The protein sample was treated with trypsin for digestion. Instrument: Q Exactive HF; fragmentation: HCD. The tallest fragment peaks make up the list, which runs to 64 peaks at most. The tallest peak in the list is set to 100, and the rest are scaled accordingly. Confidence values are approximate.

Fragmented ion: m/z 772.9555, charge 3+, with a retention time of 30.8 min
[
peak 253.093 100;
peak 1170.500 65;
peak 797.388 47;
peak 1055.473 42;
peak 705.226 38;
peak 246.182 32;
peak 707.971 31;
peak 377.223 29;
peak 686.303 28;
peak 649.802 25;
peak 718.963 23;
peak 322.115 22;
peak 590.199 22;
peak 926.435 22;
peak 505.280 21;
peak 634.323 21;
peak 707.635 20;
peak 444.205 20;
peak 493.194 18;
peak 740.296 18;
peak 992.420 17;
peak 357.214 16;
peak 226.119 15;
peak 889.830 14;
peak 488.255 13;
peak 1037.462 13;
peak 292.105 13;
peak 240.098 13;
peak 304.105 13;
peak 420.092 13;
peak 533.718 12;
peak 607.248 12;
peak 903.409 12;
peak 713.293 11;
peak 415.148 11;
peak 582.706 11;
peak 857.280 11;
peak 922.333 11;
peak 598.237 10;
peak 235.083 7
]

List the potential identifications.
HDS[Phospho]GLDS[Phospho]M[Oxidation]KDEEYEQMVK
Certainty: 0.99
Alternative assignments: none close

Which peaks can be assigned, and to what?
235.083 [b2-H2O], 246.182 [y2], 253.093 [b2], 322.115 [b3-H3PO4], 377.223 [y3], 420.092 [b3], 488.255 [y4-NH3], 505.280 [y4], 582.706 [b10-H3PO4 2+], 590.199 [b5], 607.248 [b6-H3PO4], 634.323 [y5], 649.802 [y10 2+], 705.226 [b6], 740.296 [precursor-H3PO4 3+], 797.388 [y6], 926.435 [y7], 1037.462 [y8-H2O], 1055.473 [y8], 1170.500 [y9]

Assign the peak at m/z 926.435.
The m/z 926.435 peak is y7, meaning the last 7 residues (EYEQMVK), charge 1+.

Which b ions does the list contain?
b2, b3, b5 and b6.

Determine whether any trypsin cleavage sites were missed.
1, located after K9.